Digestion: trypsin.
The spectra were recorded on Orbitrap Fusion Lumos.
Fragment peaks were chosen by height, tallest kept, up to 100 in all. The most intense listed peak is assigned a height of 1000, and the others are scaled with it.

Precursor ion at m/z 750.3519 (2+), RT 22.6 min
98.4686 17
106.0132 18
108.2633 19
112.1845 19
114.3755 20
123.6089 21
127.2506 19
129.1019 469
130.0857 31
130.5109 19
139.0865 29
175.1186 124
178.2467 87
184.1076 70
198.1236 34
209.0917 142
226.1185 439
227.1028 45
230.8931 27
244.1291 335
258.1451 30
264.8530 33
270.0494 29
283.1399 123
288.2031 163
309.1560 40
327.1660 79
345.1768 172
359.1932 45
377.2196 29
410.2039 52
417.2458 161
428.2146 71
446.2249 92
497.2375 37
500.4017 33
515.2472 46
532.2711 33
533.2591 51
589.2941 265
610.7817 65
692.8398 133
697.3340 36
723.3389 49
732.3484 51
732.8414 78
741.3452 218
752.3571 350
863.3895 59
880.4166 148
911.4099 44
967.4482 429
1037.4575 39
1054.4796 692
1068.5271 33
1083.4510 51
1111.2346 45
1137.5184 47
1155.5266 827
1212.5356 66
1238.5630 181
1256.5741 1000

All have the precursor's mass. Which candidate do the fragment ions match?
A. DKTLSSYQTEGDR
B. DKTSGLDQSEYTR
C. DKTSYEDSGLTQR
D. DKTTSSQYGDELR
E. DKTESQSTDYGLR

(D)
Matched fragment ions of the b and y series: 6 for A, 6 for B, 6 for C, 18 for D and 7 for E.

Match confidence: very high
Fragment ions: y_1 175.1186 | b_2-H2O 226.1185 | b_2-NH3 227.1028 | b_2 244.1291 | y_2 288.2031 | b_3-H2O 327.1660 | b_3 345.1768 | y_3 417.2458 | b_4-H2O 428.2146 | b_4 446.2249 | b_5-H2O 515.2472 | y_4 532.2711 | b_5 533.2591 | y_5 589.2941 | y_12++ 692.8398 | precursor-H2O++ 741.3452 | y_6 752.3571 | y_7-NH3 863.3895 | y_7 880.4166 | b_8 911.4099 | y_8 967.4482 | y_9-NH3 1037.4575 | y_9 1054.4796 | b_10 1083.4510 | y_10-H2O 1137.5184 | y_10 1155.5266 | y_11-H2O 1238.5630 | y_11 1256.5741